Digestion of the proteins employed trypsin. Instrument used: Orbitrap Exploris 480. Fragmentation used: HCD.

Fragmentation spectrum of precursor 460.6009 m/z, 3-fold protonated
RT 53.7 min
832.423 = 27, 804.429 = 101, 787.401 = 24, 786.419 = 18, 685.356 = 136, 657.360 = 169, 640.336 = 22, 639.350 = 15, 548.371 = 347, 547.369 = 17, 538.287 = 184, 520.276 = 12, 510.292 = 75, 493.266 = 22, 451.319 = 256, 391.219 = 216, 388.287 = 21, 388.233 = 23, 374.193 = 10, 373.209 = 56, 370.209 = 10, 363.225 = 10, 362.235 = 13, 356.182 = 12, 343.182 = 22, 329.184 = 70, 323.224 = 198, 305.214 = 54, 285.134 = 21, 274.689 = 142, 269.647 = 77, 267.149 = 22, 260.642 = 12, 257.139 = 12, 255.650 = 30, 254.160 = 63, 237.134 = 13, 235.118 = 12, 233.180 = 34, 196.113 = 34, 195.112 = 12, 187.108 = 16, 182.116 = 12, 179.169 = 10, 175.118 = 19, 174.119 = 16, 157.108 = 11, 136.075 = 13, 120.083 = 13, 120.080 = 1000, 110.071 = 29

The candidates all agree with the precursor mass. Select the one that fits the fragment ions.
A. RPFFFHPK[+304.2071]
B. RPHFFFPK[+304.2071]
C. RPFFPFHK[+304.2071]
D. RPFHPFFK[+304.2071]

Answer: B, RPHFFFPK[+304.2071]. b and y ions that find a matching peak: 5 for A, 11 for B, 2 for C and 4 for D.

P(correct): 0.99
Labelled peaks: 110.071 is H immonium, 120.080 is F immonium, 187.108 is b3-H2O^2, 196.113 is b3^2, 235.118 is internal-PH, 237.134 is b2-NH3, 254.160 is b2, 257.139 is internal-HF-CO, 260.642 is b4-H2O^2, 269.647 is b4^2, 274.689 is y2^2, 285.134 is internal-HF, 305.214 is intact tag, 343.182 is b5^2, 363.225 is a3, 373.209 is b3-H2O, 374.193 is b3-NH3, 391.219 is b3, 451.319 is y1, 510.292 is a4, 520.276 is b4-H2O, 538.287 is b4, 548.371 is y2, 657.360 is a5, 685.356 is b5, 804.429 is a6, 832.423 is b6